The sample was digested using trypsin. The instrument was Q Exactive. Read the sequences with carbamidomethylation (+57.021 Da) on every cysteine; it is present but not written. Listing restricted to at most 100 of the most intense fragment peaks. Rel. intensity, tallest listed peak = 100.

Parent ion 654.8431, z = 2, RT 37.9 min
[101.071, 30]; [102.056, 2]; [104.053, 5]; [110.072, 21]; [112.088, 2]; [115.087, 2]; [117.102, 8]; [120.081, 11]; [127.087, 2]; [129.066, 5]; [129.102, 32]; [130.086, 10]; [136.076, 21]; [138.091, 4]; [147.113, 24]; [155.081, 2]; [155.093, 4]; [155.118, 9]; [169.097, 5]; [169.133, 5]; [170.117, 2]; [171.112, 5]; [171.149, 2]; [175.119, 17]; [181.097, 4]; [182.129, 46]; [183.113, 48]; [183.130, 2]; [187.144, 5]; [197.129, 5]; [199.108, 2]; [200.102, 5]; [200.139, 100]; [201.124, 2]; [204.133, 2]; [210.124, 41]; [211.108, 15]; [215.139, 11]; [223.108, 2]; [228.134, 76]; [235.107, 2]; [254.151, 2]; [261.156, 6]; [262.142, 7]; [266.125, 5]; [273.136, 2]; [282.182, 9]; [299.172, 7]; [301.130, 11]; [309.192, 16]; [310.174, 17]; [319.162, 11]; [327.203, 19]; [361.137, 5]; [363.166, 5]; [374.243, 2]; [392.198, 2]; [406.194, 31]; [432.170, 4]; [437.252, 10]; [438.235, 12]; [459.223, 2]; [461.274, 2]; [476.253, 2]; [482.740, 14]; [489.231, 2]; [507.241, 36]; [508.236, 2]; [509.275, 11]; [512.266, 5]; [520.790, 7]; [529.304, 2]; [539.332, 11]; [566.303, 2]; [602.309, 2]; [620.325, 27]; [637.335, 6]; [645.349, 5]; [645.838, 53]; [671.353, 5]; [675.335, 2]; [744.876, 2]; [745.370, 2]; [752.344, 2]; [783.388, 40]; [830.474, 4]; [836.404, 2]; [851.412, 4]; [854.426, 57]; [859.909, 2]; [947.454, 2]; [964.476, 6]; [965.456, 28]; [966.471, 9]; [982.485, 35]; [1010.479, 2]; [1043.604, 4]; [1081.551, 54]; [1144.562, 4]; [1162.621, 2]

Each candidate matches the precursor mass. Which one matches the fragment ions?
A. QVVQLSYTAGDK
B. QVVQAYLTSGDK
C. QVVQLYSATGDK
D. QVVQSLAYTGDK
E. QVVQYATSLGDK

Candidate B. Looking at matched b and y ions, we get 8 for A, 13 for B, 8 for C, 8 for D and 9 for E.

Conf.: secure
Annotation: a2 at 200.139, b2 at 228.134, y8 at 854.426, y10 at 1081.551, parent-H2O++ at 645.838, b2-H2O at 210.124, y7 at 783.388, y5 at 507.241, y9 at 982.485, y1-H2O at 129.102, y4 at 406.194, a1 at 101.071, y9-NH3 at 965.456, y6 at 620.325, y1 at 147.113, immonium Y at 136.076, b3 at 327.203, b3-NH3 at 310.174, b3-H2O at 309.192, b2-NH3 at 211.108, y9-H2O++ at 482.740, b4-NH3 at 438.235, b5-NH3 at 509.275, y3 at 319.162, internal LT at 215.139, y1-NH3 at 130.086, b4-H2O at 437.252, internal VQA at 299.172, y2 at 262.142, y9-H2O at 964.476, b6-H2O at 671.353, internal LT-H2O at 197.129, internal TSGD at 361.137, internal QAY at 363.166, internal QA at 200.102, internal LT-CO at 187.144, b11-H2O at 1144.562, y6-H2O at 602.309, y7++ at 392.198, y5-H2O at 489.231, internal QAYL at 476.253, internal AY at 235.107, y11-H2O at 1162.621